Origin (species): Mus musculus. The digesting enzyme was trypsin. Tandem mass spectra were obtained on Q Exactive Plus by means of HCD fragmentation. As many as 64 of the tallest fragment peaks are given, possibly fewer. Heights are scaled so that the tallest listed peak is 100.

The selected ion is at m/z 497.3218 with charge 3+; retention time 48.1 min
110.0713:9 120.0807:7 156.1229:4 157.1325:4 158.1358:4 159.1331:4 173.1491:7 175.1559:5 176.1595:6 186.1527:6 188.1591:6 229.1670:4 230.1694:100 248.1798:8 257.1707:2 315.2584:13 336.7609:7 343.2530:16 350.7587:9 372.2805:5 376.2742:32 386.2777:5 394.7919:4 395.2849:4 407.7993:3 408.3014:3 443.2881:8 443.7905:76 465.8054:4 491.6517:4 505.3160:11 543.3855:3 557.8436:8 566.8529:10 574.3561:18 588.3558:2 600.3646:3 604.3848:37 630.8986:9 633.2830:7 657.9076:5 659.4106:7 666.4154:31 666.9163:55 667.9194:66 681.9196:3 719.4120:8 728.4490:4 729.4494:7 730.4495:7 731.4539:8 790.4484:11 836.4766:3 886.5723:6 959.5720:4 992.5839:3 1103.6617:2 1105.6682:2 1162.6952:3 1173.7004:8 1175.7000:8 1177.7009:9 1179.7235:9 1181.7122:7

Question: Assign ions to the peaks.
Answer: 376.2742 y(1); 505.3160 y(2); 604.3848 y(3); 719.4120 y(4); 790.4484 y(5); 574.3561 y(6)(2+); 343.2530 b(1); 350.7587 b(2)(2+); 386.2777 b(3)(2+); 886.5723 b(4); 443.7905 b(4)(2+); 557.8436 b(6)(2+); 315.2584 a(1); 491.6517 parent-NH3(3+); 230.1694 tag ion

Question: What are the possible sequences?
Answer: (tmt)-IK(tmt)ADVEK(tmt)
Confidence: confident

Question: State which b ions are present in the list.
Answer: b1, b2, b3, b4 and b6.

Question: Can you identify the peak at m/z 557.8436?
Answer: The ion b(6)(2+) gives the peak at m/z 557.8436; it corresponds to the first 6 residues (IKADVE), charge 2+.